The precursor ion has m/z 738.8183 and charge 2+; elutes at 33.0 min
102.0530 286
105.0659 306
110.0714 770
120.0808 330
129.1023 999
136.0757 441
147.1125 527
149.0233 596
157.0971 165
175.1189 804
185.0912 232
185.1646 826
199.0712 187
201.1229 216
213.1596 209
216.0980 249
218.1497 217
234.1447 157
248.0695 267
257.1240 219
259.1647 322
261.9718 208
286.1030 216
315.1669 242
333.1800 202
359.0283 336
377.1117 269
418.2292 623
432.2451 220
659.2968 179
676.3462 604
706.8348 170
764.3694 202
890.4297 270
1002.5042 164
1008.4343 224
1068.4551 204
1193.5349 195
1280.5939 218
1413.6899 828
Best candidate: LVNEDDDEDVDAK (90%)
Modified residues: none | Theoretical neutral mass: 1475.6264 Da | Precursor error: -2.9 ppm | Matched intensity: 26% | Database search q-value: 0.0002 | Protein match: MFS domain-containing protein (A0A3Q0KP03) | Position in protein: 398-410
Peak annotations:
y1-H2O: 129.1023
y1: 147.1125
a2: 185.1646
y2-NH3: 201.1229
b2: 213.1596
y2: 218.1497
y3-H2O: 315.1669
y3: 333.1800
y4: 432.2451

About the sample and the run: The sample derives from Schistosoma mansoni. Sample conditions: material: male posterior third (back end); time: adult, 45 days after mouse infection; sex: male. Proteins were subjected to digestion with trypsin.